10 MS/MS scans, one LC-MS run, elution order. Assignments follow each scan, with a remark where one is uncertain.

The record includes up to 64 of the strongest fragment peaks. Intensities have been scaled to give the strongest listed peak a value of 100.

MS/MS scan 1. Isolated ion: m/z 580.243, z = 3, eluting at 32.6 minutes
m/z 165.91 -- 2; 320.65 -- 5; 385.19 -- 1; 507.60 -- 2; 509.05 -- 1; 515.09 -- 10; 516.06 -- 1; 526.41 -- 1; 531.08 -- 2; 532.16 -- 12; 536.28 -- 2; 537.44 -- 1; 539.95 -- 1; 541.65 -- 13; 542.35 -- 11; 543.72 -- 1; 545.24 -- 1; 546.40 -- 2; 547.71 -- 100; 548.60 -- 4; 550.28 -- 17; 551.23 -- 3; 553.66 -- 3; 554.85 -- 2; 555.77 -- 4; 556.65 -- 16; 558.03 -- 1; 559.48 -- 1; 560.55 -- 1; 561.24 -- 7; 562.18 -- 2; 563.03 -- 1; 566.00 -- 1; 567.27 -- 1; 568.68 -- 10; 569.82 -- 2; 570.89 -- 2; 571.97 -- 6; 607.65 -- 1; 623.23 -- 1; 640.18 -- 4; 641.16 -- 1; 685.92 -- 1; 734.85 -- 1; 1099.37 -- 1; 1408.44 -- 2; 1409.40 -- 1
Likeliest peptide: NRS(ph)SDGGSEEPPDRR
Confidence: 0.50
Could also be: NRSS(ph)DGGSEEPPDRR (prob. 0.45); NRSSDGGS(ph)EEPPDRR (prob. 0.05)
Taxon: Mus musculus
Annotation, taking the likeliest candidate:
m/z 547.71: precursor-H3PO4+++
m/z 550.28: b10++ or y10++
m/z 542.35: y14+++ or b5-H3PO4
m/z 1408.44: b13
m/z 1409.40: b13 iso1

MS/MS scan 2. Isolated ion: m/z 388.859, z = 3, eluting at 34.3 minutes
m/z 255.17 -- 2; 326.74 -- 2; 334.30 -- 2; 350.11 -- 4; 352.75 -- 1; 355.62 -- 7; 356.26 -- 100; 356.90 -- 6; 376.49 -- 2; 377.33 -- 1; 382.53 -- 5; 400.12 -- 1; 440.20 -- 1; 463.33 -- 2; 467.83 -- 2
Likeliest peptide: not identified

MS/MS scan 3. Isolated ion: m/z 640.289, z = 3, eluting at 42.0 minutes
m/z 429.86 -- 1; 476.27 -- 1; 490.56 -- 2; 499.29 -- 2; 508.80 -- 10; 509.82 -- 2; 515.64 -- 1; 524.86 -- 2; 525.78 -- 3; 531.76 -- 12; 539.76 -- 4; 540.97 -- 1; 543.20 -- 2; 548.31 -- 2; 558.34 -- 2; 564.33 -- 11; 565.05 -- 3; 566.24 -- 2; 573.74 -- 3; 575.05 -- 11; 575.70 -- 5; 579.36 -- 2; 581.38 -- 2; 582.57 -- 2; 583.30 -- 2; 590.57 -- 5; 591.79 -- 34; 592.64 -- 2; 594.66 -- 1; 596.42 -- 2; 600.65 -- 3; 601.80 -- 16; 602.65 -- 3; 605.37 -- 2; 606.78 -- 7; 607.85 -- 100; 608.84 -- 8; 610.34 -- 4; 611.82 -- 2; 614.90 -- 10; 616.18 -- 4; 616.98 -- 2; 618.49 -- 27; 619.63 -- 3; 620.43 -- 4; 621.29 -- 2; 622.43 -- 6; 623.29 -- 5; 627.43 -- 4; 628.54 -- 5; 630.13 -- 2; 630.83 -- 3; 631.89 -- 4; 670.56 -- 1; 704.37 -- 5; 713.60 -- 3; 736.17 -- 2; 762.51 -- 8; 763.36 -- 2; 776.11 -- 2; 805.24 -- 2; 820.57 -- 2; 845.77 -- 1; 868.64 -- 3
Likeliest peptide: LDS(ph)PSRS(ph)PSKVEVTEK
Confidence: 0.90
Could also be: LDS(ph)PSRSPS(ph)KVEVTEK (prob. 0.05)
Share of listed intensity explained: 44%
Taxon: Mus musculus
Order taken from the database: L1-D2, S3-K10, V11-E15
Annotation, taking the likeliest candidate:
m/z 607.85: precursor-H3PO4+++
m/z 591.79: b15+++
m/z 531.76: y14-H3PO4+++
m/z 564.33: y14+++
m/z 508.80: y9++ or y13+++
m/z 704.37: y6

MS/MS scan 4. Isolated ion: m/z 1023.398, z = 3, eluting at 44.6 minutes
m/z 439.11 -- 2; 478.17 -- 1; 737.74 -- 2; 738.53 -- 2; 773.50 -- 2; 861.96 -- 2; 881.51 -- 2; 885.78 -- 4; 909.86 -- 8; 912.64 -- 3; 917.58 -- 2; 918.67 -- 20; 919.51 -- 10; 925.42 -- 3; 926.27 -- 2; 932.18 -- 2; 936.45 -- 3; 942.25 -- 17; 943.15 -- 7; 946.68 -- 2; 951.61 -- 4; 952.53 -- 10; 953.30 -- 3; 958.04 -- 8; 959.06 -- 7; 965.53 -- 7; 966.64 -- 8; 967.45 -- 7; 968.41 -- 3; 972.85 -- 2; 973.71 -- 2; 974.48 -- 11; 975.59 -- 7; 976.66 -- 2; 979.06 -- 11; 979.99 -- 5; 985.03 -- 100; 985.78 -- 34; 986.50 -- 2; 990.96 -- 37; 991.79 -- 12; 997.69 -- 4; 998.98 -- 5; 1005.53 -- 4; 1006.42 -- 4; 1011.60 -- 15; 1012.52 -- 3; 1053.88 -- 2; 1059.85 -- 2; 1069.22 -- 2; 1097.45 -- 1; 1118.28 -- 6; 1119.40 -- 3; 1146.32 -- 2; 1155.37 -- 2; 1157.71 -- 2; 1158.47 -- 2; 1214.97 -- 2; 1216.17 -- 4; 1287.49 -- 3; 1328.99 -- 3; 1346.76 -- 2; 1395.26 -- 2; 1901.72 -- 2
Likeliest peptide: EDAPPEDKES(ph)ESEAKLDGETAS(ph)DSESR
Confidence: 0.35
Could also be: EDAPPEDKESES(ph)EAKLDGETAS(ph)DSESR (prob. 0.20); EDAPPEDKES(ph)ESEAKLDGETASDS(ph)ESR (prob. 0.10); EDAPPEDKES(ph)ESEAKLDGETASDSES(ph)R (prob. 0.10); anything else (prob. 0.25)
Annotation, taking the likeliest candidate:
m/z 990.96: precursor-H3PO4+++
m/z 918.67: b16++ or y24+++
m/z 942.25: y25+++
m/z 1011.60: b9
m/z 974.48: y26-H2O+++
m/z 965.53: b26+++
m/z 1118.28: y10
m/z 1012.52: b9 iso1
m/z 773.50: y14++

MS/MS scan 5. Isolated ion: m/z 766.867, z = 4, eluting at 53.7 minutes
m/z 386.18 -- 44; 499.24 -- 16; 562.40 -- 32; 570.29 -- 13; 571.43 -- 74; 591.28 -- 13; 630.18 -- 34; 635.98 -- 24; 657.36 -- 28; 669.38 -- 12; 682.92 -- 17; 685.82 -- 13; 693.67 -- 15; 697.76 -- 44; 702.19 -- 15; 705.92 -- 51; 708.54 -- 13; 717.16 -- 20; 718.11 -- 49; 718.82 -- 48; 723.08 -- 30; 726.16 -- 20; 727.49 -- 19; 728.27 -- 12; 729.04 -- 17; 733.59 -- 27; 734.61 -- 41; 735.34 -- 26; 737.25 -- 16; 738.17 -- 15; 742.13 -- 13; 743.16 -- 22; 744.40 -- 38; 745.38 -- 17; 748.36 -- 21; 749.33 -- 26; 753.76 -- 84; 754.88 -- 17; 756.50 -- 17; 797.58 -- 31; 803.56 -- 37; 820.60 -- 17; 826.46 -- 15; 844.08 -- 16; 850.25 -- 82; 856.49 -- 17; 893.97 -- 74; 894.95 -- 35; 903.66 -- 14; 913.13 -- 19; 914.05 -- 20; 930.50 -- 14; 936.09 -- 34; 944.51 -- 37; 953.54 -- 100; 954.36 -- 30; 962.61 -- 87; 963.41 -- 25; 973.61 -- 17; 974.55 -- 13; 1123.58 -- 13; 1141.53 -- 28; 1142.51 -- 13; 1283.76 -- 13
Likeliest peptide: SAT(ph)PATDGRATPATEESTVPATQSSALPAAK
Confidence: 0.30
Could also be: SATPATDGRAT(ph)PATEESTVPATQSSALPAAK (prob. 0.20); S(ph)ATPATDGRATPATEESTVPATQSSALPAAK (prob. 0.15); SATPATDGRATPATEES(ph)TVPATQSSALPAAK (prob. 0.15); anything else (prob. 0.20)
Annotation, taking the likeliest candidate:
m/z 953.54: b19-H2O++
m/z 962.61: b19++
m/z 571.43: y12++
m/z 386.18: y4
m/z 744.40: y8
m/z 657.36: y7
m/z 1141.53: y12
m/z 913.13: b18++
m/z 973.61: y10
m/z 745.38: y8 iso1
m/z 499.24: y5
m/z 844.08: y17++
m/z 974.55: y10 iso1
m/z 1123.58: y12-H2O
m/z 1283.76: b26++
m/z 570.29: y6

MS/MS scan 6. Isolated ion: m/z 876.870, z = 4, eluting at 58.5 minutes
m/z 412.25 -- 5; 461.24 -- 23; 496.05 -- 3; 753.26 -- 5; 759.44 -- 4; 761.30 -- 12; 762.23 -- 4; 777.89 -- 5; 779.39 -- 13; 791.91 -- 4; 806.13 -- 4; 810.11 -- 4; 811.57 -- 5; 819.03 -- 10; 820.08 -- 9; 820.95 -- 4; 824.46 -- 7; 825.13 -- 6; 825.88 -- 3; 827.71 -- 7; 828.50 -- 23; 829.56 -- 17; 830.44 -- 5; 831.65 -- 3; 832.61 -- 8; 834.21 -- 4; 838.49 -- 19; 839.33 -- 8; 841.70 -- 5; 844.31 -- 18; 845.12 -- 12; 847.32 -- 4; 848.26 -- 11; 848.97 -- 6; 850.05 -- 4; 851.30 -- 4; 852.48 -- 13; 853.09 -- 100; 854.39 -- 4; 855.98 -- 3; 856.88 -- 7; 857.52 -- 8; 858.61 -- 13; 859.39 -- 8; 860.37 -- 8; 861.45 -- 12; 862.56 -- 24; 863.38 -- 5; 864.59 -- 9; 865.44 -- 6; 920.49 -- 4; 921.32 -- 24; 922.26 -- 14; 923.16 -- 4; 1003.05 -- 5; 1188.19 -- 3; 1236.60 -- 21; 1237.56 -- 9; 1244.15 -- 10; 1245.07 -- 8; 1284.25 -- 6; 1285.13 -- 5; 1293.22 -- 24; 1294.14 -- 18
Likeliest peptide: VSEEAESQQWDTSKGDQVS(ph)QNGLPAEQGS(ph)PR
Confidence: 0.45
Could also be: VS(ph)EEAESQQWDTSKGDQVSQNGLPAEQGS(ph)PR (prob. 0.10); VSEEAESQQWDTS(ph)KGDQVSQNGLPAEQGS(ph)PR (prob. 0.10); VSEEAES(ph)QQWDTSKGDQVSQNGLPAEQGS(ph)PR (prob. 0.10); anything else (prob. 0.25)
Taxon: Mus musculus
Annotation, taking the likeliest candidate:
m/z 921.32: y8
m/z 461.24: y8++
m/z 922.26: y8 iso1
m/z 852.48: precursor-H3PO4++++
m/z 864.59: y15++
m/z 824.46: y7
m/z 412.25: y8-H3PO4++
m/z 1003.05: b18++
m/z 753.26: y6
m/z 496.05: y4

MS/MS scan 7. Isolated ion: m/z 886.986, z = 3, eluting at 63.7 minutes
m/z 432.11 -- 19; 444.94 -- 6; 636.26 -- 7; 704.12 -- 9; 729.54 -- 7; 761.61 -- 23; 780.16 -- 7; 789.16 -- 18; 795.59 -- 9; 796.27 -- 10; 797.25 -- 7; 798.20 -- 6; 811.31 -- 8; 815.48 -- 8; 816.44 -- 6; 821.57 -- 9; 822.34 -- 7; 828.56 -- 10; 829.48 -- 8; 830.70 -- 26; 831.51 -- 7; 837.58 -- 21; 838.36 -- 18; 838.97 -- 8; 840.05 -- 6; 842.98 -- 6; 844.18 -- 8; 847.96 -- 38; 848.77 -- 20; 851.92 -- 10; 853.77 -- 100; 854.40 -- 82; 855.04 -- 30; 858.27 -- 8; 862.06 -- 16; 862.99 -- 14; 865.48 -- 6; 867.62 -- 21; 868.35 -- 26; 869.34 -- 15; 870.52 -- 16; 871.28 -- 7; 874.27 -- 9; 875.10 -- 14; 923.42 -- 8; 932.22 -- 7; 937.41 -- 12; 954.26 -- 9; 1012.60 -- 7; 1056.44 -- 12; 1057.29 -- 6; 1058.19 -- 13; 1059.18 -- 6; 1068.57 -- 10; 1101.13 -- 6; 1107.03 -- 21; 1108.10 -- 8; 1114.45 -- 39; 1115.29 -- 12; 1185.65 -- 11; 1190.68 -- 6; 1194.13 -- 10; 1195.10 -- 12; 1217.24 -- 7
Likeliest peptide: VC(cam)GPSS(ph)SFGEEDEEDSAC(cam)GFC(cam)PR
Confidence: 0.25
Could also be: VC(cam)GPSSS(ph)FGEEDEEDSAC(cam)GFC(cam)PR (prob. 0.20); VC(cam)GPS(ph)SSFGEEDEEDSAC(cam)GFC(cam)PR (prob. 0.20); VC(cam)GPSSSFGEEDEEDS(ph)AC(cam)GFC(cam)PR (prob. 0.20)
Taxon: Mus musculus
Annotation, taking the likeliest candidate:
m/z 853.77: b15++
m/z 854.40: precursor-H3PO4+++
m/z 1114.45: b20++
m/z 847.96: b16-H3PO4++
m/z 432.11: y3
m/z 937.41: y8-NH3
m/z 1185.65: b21-H2O++
m/z 1194.13: b22-H3PO4++
m/z 796.27: y6
m/z 874.27: a8
m/z 954.26: y8
m/z 923.42: b17-H2O++
m/z 636.26: y5
m/z 1012.60: b18++
m/z 1217.24: b11
m/z 932.22: b17++

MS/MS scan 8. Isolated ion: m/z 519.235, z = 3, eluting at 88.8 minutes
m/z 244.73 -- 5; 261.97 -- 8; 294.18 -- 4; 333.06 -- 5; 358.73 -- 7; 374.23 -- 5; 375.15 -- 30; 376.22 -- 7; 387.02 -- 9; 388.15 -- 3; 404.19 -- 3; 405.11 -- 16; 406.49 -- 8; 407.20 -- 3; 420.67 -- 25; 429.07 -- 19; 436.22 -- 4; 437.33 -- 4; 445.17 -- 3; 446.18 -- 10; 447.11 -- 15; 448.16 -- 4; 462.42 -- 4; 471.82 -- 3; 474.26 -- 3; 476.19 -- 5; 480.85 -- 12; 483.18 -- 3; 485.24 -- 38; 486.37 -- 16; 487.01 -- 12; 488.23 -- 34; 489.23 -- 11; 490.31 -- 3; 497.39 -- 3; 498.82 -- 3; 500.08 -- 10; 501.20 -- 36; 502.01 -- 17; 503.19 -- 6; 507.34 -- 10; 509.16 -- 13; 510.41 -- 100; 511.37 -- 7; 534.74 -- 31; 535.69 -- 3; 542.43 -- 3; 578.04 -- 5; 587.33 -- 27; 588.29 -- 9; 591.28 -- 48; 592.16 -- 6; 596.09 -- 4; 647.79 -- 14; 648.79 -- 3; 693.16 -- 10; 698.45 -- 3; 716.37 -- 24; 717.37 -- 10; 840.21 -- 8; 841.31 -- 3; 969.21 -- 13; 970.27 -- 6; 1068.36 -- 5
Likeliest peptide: DS(ph)PESPFEVIIDK
Confidence: 0.80
Could also be: DSPES(ph)PFEVIIDK (prob. 0.15)
Taxon: Mus musculus
Annotation, taking the likeliest candidate:
m/z 591.28: b10++
m/z 485.24: b8++
m/z 488.23: y4
m/z 534.74: b9++
m/z 375.15: y3
m/z 587.33: y5
m/z 420.67: b7++
m/z 716.37: y6
m/z 647.79: b11++
m/z 509.16: b4
m/z 969.21: b8
m/z 480.85: y8++
m/z 489.23: y4 iso1
m/z 693.16: b6
m/z 717.37: y6 iso1
m/z 588.29: y5 iso1
m/z 840.21: b7
m/z 376.22: y3 iso1
m/z 358.73: y6++
m/z 970.27: b8 iso1
m/z 1068.36: b9
m/z 244.73: y4++
m/z 476.19: b8-H2O++
m/z 578.04: b5-H2O
m/z 294.18: y5++
m/z 596.09: b5
m/z 436.22: b8-H3PO4++
m/z 841.31: b7 iso1
m/z 542.43: b10-H3PO4++

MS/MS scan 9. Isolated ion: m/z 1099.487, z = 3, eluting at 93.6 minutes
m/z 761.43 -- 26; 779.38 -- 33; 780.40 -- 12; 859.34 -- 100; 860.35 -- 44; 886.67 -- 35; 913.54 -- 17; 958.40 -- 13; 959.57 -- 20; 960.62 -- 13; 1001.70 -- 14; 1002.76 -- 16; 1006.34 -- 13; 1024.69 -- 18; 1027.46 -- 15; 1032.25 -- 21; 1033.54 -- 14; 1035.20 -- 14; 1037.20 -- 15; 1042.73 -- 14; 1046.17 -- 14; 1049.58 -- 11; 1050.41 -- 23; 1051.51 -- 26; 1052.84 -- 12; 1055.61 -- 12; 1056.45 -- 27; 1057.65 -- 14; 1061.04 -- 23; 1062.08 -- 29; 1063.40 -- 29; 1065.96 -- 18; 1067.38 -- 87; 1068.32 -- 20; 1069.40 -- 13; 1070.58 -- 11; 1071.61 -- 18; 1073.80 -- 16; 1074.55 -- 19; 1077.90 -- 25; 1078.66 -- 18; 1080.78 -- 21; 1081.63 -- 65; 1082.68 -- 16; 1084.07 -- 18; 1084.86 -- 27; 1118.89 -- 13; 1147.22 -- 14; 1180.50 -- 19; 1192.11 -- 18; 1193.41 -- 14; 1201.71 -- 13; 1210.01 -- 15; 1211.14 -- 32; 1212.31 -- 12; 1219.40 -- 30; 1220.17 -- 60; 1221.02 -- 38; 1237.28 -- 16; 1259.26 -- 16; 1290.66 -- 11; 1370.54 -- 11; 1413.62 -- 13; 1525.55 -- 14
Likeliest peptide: EQQEDSSATSFSDLPLYLDDPVPPPS(ph)PER
Confidence: 0.90
Share of listed intensity explained: 22%
Taxon: Mus musculus
Order taken from the database: E1-S6, S7-S10, F11-L14, P15-D20, P23-R29
Annotation:
m/z 859.34: y7
m/z 860.35: y7 iso1
m/z 886.67: y15++
m/z 1219.40: b22++
m/z 1063.40: b10
m/z 761.43: y7-H3PO4
m/z 1525.55: b14
m/z 958.40: y8
m/z 1055.61: y9
m/z 1290.66: y23++

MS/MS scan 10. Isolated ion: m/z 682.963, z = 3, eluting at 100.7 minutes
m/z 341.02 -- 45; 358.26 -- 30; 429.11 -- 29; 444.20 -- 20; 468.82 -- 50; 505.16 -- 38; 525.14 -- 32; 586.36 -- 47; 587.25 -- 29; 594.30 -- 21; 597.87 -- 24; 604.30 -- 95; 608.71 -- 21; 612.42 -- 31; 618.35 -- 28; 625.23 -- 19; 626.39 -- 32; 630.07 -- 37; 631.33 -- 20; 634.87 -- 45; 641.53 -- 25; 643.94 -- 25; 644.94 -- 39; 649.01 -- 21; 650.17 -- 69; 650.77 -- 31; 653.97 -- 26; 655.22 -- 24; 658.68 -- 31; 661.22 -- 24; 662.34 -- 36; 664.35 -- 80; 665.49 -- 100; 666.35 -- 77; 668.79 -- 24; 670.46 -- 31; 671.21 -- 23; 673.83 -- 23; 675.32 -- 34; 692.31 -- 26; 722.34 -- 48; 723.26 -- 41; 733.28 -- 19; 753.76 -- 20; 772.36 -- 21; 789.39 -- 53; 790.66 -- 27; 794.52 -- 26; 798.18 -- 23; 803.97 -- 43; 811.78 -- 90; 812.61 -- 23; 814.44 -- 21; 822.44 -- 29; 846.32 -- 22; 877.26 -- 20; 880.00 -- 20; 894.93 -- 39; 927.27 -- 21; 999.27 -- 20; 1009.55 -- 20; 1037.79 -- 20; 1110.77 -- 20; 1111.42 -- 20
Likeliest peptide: GDSET(ph)DLEALFNAVM(ox)NPK
Confidence: 0.80
Could also be: GDS(ph)ETDLEALFNAVM(ox)NPK (prob. 0.20)
Taxon: Mus musculus
Annotation, taking the likeliest candidate:
m/z 604.30: y5
m/z 650.17: precursor-H3PO4+++
m/z 789.39: y7
m/z 722.34: b13++
m/z 586.36: y5-H2O
m/z 505.16: y4
m/z 630.07: b11++
m/z 675.32: y6
m/z 525.14: y9++
m/z 358.26: y3
m/z 798.18: b7
m/z 927.27: b8
m/z 1111.42: b10
m/z 625.23: y11++

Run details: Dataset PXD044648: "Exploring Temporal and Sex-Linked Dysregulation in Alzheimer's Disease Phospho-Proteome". Sampled organism(s): Mus musculus. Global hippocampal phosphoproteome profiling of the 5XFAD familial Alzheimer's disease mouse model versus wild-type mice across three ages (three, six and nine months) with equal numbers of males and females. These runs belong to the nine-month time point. Experimental condition: material: hippocampus; time: 9 months of age; extract: TiO2-enriched phosphopeptides. The proteins were cleaved with trypsin. Which instrument and fragmentation? LTQ Orbitrap Elite and CID. Low-resolution MS/MS; allow 0.5 m/z on fragment masses.